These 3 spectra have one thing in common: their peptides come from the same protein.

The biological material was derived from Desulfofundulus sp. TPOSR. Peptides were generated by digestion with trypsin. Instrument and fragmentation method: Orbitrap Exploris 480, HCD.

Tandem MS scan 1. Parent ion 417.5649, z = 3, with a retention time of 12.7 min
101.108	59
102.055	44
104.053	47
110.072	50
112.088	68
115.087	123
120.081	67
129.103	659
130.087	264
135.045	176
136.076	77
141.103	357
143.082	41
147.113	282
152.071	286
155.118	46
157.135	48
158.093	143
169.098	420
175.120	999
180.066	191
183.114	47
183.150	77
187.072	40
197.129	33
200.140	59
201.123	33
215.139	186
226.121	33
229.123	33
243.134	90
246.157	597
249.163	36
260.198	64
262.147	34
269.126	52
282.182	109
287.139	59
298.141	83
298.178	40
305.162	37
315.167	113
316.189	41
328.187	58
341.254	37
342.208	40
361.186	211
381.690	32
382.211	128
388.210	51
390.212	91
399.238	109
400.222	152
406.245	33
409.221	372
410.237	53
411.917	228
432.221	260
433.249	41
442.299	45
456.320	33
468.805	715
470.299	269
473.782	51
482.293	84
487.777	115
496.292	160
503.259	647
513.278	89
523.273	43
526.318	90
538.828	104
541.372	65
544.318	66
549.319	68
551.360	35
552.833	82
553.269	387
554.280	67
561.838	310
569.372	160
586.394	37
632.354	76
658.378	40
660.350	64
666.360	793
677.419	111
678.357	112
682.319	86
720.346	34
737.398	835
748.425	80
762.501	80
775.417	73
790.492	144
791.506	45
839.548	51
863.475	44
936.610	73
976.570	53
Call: KIVEVYASDAR [0.90]; alternatively KIVEVYSADAR [0.05]
The peaks leave doubt about the order of one residue pair.
Fragment annotation (best match): 101.108 [a(1)], 102.055 [imm(E)], 112.088 [imm(R-17)], 136.076 [imm(Y)], 158.093 [y(1)-17], 175.120 [y(1)], 246.157 [y(2)], 328.187 [int(VEV)], 341.254 [b(3)], 361.186 [y(3)], 470.299 [b(4)], 541.372 [a(5)], 551.360 [b(5)-18], 569.372 [b(5)], 682.319 [y(6)]

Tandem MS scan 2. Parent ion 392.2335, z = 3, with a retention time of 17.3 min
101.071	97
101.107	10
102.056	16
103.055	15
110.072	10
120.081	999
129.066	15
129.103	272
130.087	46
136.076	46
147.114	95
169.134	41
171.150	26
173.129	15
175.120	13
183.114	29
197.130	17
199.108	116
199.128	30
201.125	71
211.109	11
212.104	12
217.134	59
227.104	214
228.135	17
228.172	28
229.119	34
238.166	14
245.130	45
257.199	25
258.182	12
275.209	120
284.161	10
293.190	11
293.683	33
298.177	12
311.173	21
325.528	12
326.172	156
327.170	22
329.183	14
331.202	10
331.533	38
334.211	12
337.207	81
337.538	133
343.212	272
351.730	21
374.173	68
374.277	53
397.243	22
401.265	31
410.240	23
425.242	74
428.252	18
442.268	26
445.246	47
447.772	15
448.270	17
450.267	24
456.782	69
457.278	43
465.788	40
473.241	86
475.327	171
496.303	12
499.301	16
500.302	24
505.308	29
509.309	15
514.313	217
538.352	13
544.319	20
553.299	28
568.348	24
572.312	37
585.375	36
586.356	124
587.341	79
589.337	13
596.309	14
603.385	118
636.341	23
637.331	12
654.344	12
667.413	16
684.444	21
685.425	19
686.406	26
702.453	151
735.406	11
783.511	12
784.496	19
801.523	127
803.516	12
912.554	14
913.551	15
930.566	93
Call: FPEVVQTVKK [0.99]
Fragment annotation: 101.071 [imm(Q)], 101.107 [imm(K)], 102.056 [imm(E)], 120.081 [imm(F)], 129.103 [y(1)-18], 130.087 [y(1)-17], 147.114 [y(1)], 173.129 [int(TV-28)], 183.114 [int(TV-18)], 199.108 [int(PE-28)], 201.125 [int(TV)], 211.109 [int(EV-18)], 217.134 [a(2)], 227.104 [int(PE)], 228.135 [int(VQ)], 228.172 [int(VK)], 229.119 [int(EV)], 238.166 [y(4)^2], 245.130 [b(2)], 257.199 [y(2)-18], 258.182 [y(2)-17], 275.209 [y(2)], 293.190 [y(5)-18^2], 293.683 [y(5)-17^2], 311.173 [int(VQT-18)], 326.172 [int(PEV)], 329.183 [int(VQT)], 343.212 [y(9)^3], 351.730 [y(6)^2], 374.173 [b(3)], 374.277 [y(3)], 401.265 [y(7)^2], 425.242 [int(PEVV)], 428.252 [int(VVQT)], 445.246 [a(4)], 456.782 [y(8)-18^2], 457.278 [y(8)-17^2], 465.788 [y(8)^2], 473.241 [b(4)], 475.327 [y(4)], 505.308 [y(9)-18^2], 514.313 [y(9)^2], 544.319 [a(5)], 553.299 [int(PEVVQ)], 572.312 [b(5)], 585.375 [y(5)-18], 586.356 [y(5)-17], 603.385 [y(5)], 684.444 [y(6)-18], 685.425 [y(6)-17], 702.453 [y(6)], 783.511 [y(7)-18], 784.496 [y(7)-17], 801.523 [y(7)], 912.554 [y(8)-18], 913.551 [y(8)-18 iso1], 930.566 [y(8)]

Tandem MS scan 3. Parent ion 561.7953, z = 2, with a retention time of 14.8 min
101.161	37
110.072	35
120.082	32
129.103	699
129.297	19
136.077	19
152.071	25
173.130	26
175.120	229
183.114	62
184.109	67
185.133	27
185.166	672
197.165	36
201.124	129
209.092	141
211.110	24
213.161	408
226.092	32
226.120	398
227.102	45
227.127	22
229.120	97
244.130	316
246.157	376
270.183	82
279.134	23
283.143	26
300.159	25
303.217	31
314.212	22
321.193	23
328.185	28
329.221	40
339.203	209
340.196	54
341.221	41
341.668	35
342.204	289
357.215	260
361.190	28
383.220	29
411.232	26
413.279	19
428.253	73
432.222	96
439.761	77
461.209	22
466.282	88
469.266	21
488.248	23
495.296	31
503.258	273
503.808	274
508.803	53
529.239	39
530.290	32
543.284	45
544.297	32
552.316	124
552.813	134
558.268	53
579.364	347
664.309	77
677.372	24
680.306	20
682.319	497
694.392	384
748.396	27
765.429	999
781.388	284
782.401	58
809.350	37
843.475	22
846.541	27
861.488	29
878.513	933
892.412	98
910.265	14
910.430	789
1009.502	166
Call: IVEVYASDAR [0.95]
Fragment annotation: 136.077 [imm(Y)], 175.120 [y(1)], 185.166 [a(2)], 213.161 [b(2)], 246.157 [y(2)], 314.212 [a(3)], 341.668 [y(6)^2], 342.204 [b(3)], 664.309 [y(6)-18], 682.319 [y(6)], 781.388 [y(7)], 892.412 [y(8)-18], 910.430 [y(8)], 1009.502 [y(9)]

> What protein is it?
Dissimilatory sulfite reductase beta subunit (SAMN02745219_00873, A0A1M6DA33, Desulfofundulus thermosubterraneus).

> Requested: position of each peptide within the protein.
FPEVVQTVKK (313-322), KIVEVYASDAR (322-332), IVEVYASDAR (323-332).

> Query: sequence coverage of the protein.
Coverage: 20 of 395 residues, 5%.